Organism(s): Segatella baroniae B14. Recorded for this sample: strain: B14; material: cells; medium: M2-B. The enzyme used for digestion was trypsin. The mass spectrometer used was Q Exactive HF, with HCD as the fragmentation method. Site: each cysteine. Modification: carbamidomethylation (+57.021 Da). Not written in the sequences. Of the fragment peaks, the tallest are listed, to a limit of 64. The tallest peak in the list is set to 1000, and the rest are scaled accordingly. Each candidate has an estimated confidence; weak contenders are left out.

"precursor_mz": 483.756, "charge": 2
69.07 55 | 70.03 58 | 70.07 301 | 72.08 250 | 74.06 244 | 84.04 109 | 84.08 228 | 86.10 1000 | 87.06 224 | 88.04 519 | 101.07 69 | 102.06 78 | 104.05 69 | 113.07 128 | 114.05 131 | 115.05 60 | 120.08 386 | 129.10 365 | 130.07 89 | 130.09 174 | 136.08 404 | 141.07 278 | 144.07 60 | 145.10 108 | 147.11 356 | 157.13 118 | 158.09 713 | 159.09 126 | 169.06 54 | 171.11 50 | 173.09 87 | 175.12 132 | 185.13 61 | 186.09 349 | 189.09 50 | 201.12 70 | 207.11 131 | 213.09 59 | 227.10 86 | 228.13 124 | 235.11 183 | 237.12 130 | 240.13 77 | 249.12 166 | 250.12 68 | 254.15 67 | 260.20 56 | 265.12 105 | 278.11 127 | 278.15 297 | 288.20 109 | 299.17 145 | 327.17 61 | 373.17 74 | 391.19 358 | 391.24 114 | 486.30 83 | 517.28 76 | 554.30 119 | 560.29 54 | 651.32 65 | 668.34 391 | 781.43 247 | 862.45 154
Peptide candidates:
* NAINYLMK (very high, 99%)
Theoretical neutral mass: 965.5004 Da; Share of listed intensity explained: 52%; From protein: DUF4960 domain-containing protein (PBR_2402, D8DUK9); Residues: 423-430; Residues whose order the peaks leave open: N1-A2
Explained peaks:
- y1 +K, 147.11
- y2 +M, 278.15
- y3 +L, 391.24
- y4 +Y, 554.30
- y5 +N, 668.34
- y6 +I, 781.43
- b2 +NA, 186.09
- b3 +I, 299.17
- y1-H2O, 129.10
- y1-NH3, 130.09
- y5-NH3, 651.32
- b2-NH3, 169.06
- a1, 87.06
- a2, 158.09
- internal-AI-CO, 157.13
- internal-AI, 185.13
- internal-IN, 228.13
- internal-NY-CO, 250.12
- internal-NY, 278.11
- immonium K-NH3, 84.08
- immonium L/I, 86.10
- immonium M, 104.05
- immonium Y, 136.08